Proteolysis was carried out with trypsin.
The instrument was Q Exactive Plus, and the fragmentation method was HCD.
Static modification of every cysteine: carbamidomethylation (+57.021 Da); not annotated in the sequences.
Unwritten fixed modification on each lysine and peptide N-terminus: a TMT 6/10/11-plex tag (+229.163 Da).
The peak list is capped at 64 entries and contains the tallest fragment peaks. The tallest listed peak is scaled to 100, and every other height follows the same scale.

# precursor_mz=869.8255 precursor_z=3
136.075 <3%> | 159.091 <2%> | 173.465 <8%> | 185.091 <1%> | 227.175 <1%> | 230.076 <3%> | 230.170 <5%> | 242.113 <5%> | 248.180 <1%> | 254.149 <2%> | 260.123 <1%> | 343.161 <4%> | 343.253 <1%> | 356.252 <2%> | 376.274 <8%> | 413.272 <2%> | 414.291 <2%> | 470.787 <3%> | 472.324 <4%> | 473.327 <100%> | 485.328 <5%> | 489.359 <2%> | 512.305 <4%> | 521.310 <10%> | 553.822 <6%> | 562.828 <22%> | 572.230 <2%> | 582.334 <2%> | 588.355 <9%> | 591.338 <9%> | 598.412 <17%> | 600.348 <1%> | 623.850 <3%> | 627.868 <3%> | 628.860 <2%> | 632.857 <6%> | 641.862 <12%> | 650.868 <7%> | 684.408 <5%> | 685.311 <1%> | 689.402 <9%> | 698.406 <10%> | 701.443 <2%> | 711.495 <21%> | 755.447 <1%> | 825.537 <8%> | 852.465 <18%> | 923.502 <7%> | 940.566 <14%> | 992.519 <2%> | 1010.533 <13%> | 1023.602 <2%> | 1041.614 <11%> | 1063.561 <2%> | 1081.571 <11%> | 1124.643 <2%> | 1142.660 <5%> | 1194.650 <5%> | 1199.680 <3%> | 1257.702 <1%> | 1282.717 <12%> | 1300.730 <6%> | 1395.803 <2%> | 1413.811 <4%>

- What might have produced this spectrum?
  LAALINDTTGTLIASAYTDPK (0.99)

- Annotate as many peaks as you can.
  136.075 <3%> Y immonium | 159.091 <2%> ? | 173.465 <8%> ? | 185.091 <1%> ? | 227.175 <1%> int. LI | 230.076 <3%> int. ND | 230.170 <5%> intact tag | 242.113 <5%> int. TTG-18 | 248.180 <1%> ? | 254.149 <2%> ? | 260.123 <1%> int. TTG | 343.161 <4%> int. IND | 343.253 <1%> b1 | 356.252 <2%> ? | 376.274 <8%> y1 | 413.272 <2%> ? | 414.291 <2%> b2 | 470.787 <3%> ? | 472.324 <4%> ? | 473.327 <100%> y2 | 485.328 <5%> b3 | 489.359 <2%> ? | 512.305 <4%> ? | 521.310 <10%> ? | 553.822 <6%> ? | 562.828 <22%> ? | 572.230 <2%> ? | 582.334 <2%> ? | 588.355 <9%> y3 | 591.338 <9%> ? | 598.412 <17%> b4 | 600.348 <1%> ? | 623.850 <3%> ? | 627.868 <3%> ? | 628.860 <2%> ? | 632.857 <6%> ? | 641.862 <12%> ? | 650.868 <7%> ? | 684.408 <5%> ? | 685.311 <1%> ? | 689.402 <9%> y4 | 698.406 <10%> ? | 701.443 <2%> ? | 711.495 <21%> b5 | 755.447 <1%> ? | 825.537 <8%> b6 | 852.465 <18%> y5 | 923.502 <7%> y6 | 940.566 <14%> b7 | 992.519 <2%> y7-18 | 1010.533 <13%> y7 | 1023.602 <2%> b8-18 | 1041.614 <11%> b8 | 1063.561 <2%> y8-18 | 1081.571 <11%> y8 | 1124.643 <2%> b9-18 | 1142.660 <5%> b9 | 1194.650 <5%> y9 | 1199.680 <3%> b10 | 1257.702 <1%> ? | 1282.717 <12%> b11-18 | 1300.730 <6%> b11 | 1395.803 <2%> b12-18 | 1413.811 <4%> b12

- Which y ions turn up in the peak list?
  y1, y2, y3, y4, y5, y6, y7, y8 and y9.

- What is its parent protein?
  Phosphotransferase (CTHT_0057190, G0SCG9, Chaetomium thermophilum), residues 208 to 228.